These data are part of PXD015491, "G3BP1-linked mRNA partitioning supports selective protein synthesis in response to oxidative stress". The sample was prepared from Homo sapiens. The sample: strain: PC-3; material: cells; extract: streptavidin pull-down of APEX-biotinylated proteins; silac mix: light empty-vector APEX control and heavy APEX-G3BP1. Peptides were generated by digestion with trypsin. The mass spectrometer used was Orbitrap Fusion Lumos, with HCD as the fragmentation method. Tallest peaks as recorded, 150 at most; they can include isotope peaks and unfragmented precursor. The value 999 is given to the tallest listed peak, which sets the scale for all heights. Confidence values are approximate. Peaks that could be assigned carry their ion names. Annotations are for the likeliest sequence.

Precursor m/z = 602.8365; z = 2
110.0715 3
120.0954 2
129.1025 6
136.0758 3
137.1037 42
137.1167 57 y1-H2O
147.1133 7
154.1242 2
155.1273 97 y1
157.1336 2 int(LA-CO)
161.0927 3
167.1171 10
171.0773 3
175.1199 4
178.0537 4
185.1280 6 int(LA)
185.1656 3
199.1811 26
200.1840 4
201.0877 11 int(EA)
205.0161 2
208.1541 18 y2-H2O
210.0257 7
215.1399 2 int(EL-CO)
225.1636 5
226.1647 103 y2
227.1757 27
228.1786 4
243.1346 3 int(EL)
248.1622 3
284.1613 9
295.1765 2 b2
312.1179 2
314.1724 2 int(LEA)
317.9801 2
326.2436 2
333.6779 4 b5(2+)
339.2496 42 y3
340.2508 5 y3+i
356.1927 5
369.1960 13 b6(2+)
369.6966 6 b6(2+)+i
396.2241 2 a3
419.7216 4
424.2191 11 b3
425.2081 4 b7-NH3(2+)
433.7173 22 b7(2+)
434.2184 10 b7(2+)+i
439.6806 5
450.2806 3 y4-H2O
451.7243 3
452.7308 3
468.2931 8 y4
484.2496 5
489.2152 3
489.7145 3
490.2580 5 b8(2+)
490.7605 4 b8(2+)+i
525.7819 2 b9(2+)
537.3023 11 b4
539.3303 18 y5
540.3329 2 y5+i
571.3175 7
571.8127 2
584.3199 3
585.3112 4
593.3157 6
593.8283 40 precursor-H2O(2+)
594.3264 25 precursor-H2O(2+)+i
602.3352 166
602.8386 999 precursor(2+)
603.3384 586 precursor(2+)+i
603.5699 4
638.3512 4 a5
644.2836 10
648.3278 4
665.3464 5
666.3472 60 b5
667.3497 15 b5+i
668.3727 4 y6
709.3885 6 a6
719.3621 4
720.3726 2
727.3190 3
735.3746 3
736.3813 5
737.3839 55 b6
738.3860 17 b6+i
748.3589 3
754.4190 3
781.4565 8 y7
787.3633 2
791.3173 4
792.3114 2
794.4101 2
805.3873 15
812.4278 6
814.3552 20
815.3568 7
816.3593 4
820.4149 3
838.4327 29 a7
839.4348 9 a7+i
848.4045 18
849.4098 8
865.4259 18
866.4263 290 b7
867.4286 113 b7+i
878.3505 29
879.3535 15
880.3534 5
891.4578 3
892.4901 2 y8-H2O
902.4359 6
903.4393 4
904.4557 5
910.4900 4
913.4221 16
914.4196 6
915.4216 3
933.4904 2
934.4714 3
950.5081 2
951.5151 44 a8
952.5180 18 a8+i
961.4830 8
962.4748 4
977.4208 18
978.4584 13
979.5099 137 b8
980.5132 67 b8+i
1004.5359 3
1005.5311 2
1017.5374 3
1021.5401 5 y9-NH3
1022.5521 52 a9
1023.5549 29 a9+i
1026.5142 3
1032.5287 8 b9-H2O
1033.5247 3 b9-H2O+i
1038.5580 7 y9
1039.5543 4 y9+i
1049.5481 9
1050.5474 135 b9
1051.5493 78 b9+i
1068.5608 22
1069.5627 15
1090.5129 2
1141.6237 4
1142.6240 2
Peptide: R[Label:13C(6)15N(4)]QELEAELAK[Label:13C(6)15N(2)]
How sure: very strong, 99%
Theoretical neutral mass: 1203.6578 Da | Error: +0.5 ppm | Share of listed intensity explained: 81% | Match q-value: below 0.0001 | From protein: Plectin (PLEC, Q15149) | Position in protein: 1887-1896 | Species: Homo sapiens | Measured neutral mass: 1203.658 Da | Stretches of unproven order: none